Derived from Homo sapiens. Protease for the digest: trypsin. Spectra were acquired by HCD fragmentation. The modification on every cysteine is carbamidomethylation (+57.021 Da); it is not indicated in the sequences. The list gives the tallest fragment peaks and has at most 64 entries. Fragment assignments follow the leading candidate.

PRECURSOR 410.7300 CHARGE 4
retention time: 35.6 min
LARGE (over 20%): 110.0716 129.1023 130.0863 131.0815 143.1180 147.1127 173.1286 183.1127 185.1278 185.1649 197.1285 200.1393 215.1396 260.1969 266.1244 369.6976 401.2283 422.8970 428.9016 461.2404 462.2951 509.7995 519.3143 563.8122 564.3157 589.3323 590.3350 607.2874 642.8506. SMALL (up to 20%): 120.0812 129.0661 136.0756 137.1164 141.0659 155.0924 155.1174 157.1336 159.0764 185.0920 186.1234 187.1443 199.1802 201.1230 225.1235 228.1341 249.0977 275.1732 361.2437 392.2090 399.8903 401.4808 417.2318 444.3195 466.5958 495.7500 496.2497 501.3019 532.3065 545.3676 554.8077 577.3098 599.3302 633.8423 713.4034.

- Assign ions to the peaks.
  y1 +K 147.1127, y2 +I 260.1969, y3 +T 361.2437, y4 +T 462.2951, y5 +G 519.3143, y10(2+) 563.8122, y11(2+) +A 599.3302, y11(3+) 399.8903, y12(2+) +S 642.8506, y12(3+) 428.9016, y13(3+) +L 466.5958, y1-H2O 129.1023, y1-NH3 130.0863, y5-H2O 501.3019, y10-H2O(2+) 554.8077, y12-H2O(2+) 633.8423, b2-H2O 225.1235, b9-H2O(2+) 495.7500, b9-NH3(2+) 496.2497, a2 215.1396, Imm-H 110.0716

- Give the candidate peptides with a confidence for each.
  ELLSAHKDNLGTTIK
Match confidence: secure
Other candidates: none

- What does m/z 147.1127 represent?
  The peak at m/z 147.1127 belongs to y1, i.e. the last residue (K), charge 1+.